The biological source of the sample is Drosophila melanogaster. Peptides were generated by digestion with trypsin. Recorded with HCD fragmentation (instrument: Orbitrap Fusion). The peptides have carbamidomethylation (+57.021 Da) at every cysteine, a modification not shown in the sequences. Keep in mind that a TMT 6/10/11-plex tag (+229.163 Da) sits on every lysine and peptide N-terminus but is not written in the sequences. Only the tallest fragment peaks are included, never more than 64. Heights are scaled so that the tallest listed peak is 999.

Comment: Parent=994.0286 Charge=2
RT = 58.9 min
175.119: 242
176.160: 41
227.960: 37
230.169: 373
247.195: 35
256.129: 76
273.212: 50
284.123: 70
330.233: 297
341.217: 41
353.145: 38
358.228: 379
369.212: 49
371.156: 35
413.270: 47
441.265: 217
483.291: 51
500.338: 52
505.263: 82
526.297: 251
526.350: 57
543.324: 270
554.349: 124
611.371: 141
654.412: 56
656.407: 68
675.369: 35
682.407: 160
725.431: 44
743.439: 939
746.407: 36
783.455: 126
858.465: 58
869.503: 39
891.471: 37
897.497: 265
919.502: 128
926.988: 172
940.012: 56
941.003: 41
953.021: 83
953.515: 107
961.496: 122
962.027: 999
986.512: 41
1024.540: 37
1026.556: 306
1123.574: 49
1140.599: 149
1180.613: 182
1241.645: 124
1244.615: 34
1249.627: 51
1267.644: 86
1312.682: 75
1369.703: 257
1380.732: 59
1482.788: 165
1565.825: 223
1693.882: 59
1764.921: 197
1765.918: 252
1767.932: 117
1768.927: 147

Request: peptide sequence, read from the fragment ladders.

Precursor: m/z 994.0286; charge: 2+; neutral mass: 1986.043 Da.

y series read C-terminus first; origin at water plus a proton (19.018):
y1 175.119: +156.101 = R
y ion 543.324: +368.205 = a stretch of undetermined residues
y ion 656.407: +113.083 = L/I
y ion 743.439: +87.032 = S
y ion 858.465: +115.026 = D
y ion 1026.556: +168.091 = a gap (could be A + P, in either order)
y ion 1140.599: +114.043 = N
y ion 1241.645: +101.046 = T
y ion 1312.682: +71.037 = A
y ion 1369.703: +57.021 = G
y ion 1482.788: +113.085 = L/I
What remains between the final y ion and the whole peptide (MH+)? 504.26 = a gap (could be M(+15.99) + Q, after taking off the terminal +229.16, in either order)

b ions read from the N-terminal end; the starting point is a proton (1.007):
b1 358.228: +357.221 = Q with the terminal +229.16
b2 505.263: +147.035 = M(+15.99)
b4 675.369: +170.106 = a gap (could be A + V, or G + L/I, in either order)
b5 746.407: +71.038 = A
b7 961.496: +215.089 = a gap (could be N + T, or Q + S, in either order)
b ion 1244.615: +283.119 = a gap (could be P + W, in either order)

Partial sequence: QM[Oxidation]LGATN(168.091 Da)DSL(368.205 Da)R. Any L could be I.

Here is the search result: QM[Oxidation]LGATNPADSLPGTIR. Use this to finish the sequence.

Gap 168.091 -> PA (168.090)
Gap 368.205 -> PGTI (368.206)
Total: 1986.041 Da calculated, 1986.043 Da from the precursor.

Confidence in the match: 0.99
Matched peaks: {"precursor-CH4SO++": 962.027, "y(7)": 743.439, "b(1)": 358.228, "whole tag": 230.169, "y(10)": 1026.556, "a(1)": 330.233, "y(5)": 543.324, "b(7)-CH4SO": 897.497, "y(14)": 1369.703, "y(5)-NH3": 526.297, "y(1)": 175.119, "y(16)-CH4SO": 1565.825, "b(2)-CH4SO": 441.265, "b(10)-CH4SO": 1180.613, "y(15)": 1482.788, "b(5)-CH4SO": 682.407, "y(11)": 1140.599, "b(4)-CH4SO": 611.371, "b(6)-CH4SO": 783.455, "y(12)": 1241.645, "b(3)-CH4SO": 554.349, "b(7)": 961.496, "b(11)-CH4SO": 1267.644, "b(2)": 505.263, "int. PGT": 256.129, "y(13)": 1312.682, "int. PAD": 284.123, "y(6)": 656.407, "b(12)-CH4SO": 1380.732, "y(8)": 858.465, "int. LPGT": 369.212, "y(11)-NH3": 1123.574, "y(7)-H2O": 725.431, "b(5)": 746.407, "b(4)": 675.369, "int. PADS": 371.156, "b(10)": 1244.615}